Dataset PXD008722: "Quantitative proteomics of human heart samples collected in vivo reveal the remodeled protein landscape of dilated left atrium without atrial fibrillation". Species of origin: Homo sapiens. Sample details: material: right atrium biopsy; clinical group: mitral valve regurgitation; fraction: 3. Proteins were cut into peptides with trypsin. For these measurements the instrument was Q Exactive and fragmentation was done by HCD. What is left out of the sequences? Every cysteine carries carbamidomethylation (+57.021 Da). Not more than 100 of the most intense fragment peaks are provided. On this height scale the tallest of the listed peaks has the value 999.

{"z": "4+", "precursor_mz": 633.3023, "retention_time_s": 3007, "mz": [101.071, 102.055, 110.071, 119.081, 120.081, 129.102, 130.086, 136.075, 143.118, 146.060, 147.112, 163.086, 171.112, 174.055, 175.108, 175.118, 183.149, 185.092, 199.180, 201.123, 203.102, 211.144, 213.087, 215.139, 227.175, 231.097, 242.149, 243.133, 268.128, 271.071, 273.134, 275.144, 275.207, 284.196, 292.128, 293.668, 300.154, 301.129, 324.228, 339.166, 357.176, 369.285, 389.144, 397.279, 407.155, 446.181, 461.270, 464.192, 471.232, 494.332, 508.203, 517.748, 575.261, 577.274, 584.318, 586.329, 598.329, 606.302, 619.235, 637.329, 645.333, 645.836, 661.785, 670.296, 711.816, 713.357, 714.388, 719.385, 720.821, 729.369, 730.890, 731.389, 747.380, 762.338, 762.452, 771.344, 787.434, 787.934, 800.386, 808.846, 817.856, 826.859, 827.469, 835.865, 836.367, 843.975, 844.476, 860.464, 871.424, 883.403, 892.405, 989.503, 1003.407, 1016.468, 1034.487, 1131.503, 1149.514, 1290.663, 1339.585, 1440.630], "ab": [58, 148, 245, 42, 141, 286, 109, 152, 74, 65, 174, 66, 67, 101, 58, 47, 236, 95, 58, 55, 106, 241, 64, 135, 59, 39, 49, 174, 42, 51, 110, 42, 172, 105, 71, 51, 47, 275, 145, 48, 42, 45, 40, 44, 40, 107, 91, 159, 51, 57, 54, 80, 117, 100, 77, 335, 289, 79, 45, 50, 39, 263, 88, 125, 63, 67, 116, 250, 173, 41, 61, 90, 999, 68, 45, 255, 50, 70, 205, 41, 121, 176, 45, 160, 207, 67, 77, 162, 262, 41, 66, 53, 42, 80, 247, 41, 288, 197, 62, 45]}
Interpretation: HYYIGIIETTW[Trp->Kynurenin]DYASDHGEKK
Chance of being right: 90%
Modifications: oxidation to kynurenine on W11
Formula: C115H164N28O37
Error: -0.4 ppm
Explained intensity: 69%
Protein: Ceruloplasmin (CP, P00450)
Measured neutral mass: 2529.180 Da
Residues the ladder does not order: H1-Y2, G5-I6, G18-E19
Identified fragments:
747.380 b6+
598.329 y5+
1149.514 y10+
129.102 y1-H2O+
301.129 b2+
871.424 y8+
771.344 y13++
719.385 a6+
1034.487 y9+
110.071 H immonium
836.367 y14++ 13C
800.386 y7+
826.859 y14-H2O++
147.112 y1+
243.133 internal IE
720.821 y12++
275.207 y2+
860.464 b7+
835.865 y14++
464.192 b3+
136.075 Y immonium
102.055 E immonium
215.139 internal IE-CO
670.296 y11++
575.261 y10++
273.134 a2+
130.086 y1-NH3+
446.181 b3-H2O+
203.102 internal TT
284.196 internal IGI
577.274 b4+
185.092 internal TT-H2O
461.270 y4+
661.785 y11-NH3++
1016.468 y9-H2O+
517.748 y9++
143.118 internal IG-CO
292.128 internal TW[Trp->Kynurenin]
762.338 y13-H2O++
713.357 y6+
171.112 internal IG
892.405 y15++
213.087 internal ET-H2O
711.816 y12-H2O++
1339.585 y11+
227.175 internal II
175.108 internal TT-CO
199.180 internal II-CO
508.203 internal TTW[Trp->Kynurenin]D
989.503 b8+
1440.630 y12+
397.279 internal IGII
729.369 b6-H2O+
1131.503 y10-H2O+
883.403 y15-H2O++
389.144 internal TW[Trp->Kynurenin]D-H2O
407.155 internal TW[Trp->Kynurenin]D
231.097 internal ET